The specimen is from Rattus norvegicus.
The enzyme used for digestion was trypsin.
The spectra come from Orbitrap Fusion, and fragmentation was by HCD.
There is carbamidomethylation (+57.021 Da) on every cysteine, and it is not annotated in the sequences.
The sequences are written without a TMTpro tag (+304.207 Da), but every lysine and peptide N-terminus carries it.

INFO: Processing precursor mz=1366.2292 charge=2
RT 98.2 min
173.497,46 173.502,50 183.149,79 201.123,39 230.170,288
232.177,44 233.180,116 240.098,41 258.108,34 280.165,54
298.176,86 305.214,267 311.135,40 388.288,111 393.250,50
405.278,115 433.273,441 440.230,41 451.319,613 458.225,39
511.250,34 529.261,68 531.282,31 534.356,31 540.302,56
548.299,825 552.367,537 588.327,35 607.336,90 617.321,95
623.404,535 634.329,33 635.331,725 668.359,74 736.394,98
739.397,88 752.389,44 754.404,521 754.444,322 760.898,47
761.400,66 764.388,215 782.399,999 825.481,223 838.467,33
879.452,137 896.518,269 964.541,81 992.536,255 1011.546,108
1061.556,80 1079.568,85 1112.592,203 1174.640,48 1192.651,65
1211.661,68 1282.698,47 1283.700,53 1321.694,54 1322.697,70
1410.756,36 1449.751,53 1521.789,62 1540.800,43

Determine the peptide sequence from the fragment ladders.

The precursor at m/z 1366.2292 with charge 2+ has a neutral mass of 2730.444 Da.

y ladder, read from the C-terminal end, beginning with water plus a proton (19.018):
y1 451.319: +432.301 = K(+304.21)
y2 552.367: +101.048 = T
y3 623.404: +71.037 = A
y4 754.444: +131.040 = M
y5 825.481: +71.037 = A
y6 896.518: +71.037 = A
y7 1011.546: +115.028 = D
y8 1112.592: +101.046 = T
y9 1211.661: +99.069 = V
y10 1282.698: +71.037 = A
y11 1410.756: +128.058 = Q
Gap between the last y ion and the whole peptide (MH+): 1320.70 = an open gap

b series, reading in from the N-terminus, initial value a proton (1.007):
b1 433.273: +432.266 = Q with the terminal +304.21
b2 548.299: +115.026 = D
b3 635.331: +87.032 = S
b4 782.399: +147.068 = F
b5 879.452: +97.053 = P
b6 992.536: +113.084 = L/I
b7 1079.568: +87.032 = S
b8 1192.651: +113.083 = L/I
b9 1321.694: +129.043 = E
b10 1449.751: +128.057 = Q

It matches QDSFPISLEQAVTDAAMATK, which is 2730.440 Da by calculation. These steps cannot tell L from I.

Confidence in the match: 0.99
Ion assignments: 782.40: b4, 548.30: b2, 635.33: b3, 451.32: y1, 552.37: y2, 623.40: y3, 754.40: a4, 433.27: b1, 754.44: y4, 896.52: y6, 305.21: cleaved tag, 992.54: b6, 825.48: y5, 764.39: b4-H2O, 1112.59: y8, 879.45: b5, 405.28: a1, 1011.55: y7, 617.32: b3-H2O, 607.34: a3, 298.18: int. PIS, 1079.57: b7, 964.54: a6, 1061.56: b7-H2O, 668.36: int. PISLEQ, 1322.70: b9 M+1, 1211.66: y9, 761.40: y12-H2O++, 1192.65: b8, 1521.79: y12-H2O, 540.30: int. PISLE, 1321.69: b9, 280.17: int. PIS-H2O, 1283.70: y10 M+1, 1449.75: b10, 1174.64: b8-H2O, 1282.70: y10, 240.10: int. EQ-H2O, 201.12: int. IS, 458.23: int. SLEQ, 1410.76: y11, 258.11: int. EQ, 534.36: y2-H2O